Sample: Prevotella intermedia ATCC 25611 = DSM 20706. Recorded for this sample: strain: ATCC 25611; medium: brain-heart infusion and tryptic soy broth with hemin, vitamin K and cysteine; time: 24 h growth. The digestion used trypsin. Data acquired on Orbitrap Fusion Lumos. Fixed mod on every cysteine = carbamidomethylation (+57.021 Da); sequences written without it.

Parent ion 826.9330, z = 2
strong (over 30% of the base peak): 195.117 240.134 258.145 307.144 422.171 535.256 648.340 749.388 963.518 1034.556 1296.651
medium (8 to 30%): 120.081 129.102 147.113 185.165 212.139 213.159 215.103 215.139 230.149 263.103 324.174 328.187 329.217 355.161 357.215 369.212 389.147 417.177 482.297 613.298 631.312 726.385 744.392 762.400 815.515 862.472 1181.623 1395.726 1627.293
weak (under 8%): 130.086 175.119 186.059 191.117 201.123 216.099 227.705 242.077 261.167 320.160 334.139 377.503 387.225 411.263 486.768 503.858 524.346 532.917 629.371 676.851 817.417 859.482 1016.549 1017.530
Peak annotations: {"147.11": "y1", "307.14": "y2", "422.17": "y3", "535.26": "y4", "648.34": "y5", "749.39": "y6", "862.47": "y7", "963.52": "y8", "1034.56": "y9", "1181.62": "y10", "1296.65": "y11", "1395.73": "y12", "258.15": "b3", "357.22": "b4", "129.10": "y1-18", "130.09": "y1-17", "631.31": "y5-17", "1016.55": "y9-18", "1017.53": "y9-17", "240.13": "b3-18", "230.15": "a3", "329.22": "a4", "185.17": "int. IV-28", "201.12": "int. SI", "213.16": "int. IV", "215.10": "int. VD", "215.14": "int. TL", "263.10": "int. DF", "320.16": "int. FAT", "328.19": "int. IVD", "334.14": "int. DFA", "387.23": "int. ATLT", "389.15": "int. IDC", "120.08": "imm(F)"}
Interpretation: GSIVDFATLTLIDCK
Confidence: 99%
Molecular formula: C73H121N17O24S; Intensity explained: 76%; Bonds covered: 12 of 14; Order not fixed by the main ion series: G1-I3